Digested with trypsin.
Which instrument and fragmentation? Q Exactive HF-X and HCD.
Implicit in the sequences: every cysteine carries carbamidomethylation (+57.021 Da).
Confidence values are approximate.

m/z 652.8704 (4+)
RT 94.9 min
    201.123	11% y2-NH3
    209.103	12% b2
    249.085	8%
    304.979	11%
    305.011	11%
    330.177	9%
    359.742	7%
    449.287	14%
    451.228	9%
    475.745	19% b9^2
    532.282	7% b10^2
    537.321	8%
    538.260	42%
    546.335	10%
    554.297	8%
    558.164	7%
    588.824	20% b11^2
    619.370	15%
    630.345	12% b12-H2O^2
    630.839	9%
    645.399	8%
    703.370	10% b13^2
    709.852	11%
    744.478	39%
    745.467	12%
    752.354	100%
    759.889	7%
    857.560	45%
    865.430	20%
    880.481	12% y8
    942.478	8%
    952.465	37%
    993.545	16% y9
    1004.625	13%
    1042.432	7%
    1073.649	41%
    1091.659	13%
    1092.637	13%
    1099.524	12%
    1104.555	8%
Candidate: AHVTSVAHFILTQPLLSFVISEAK
Reliability: more likely than not
Precursor neutral mass: 2607.452 Da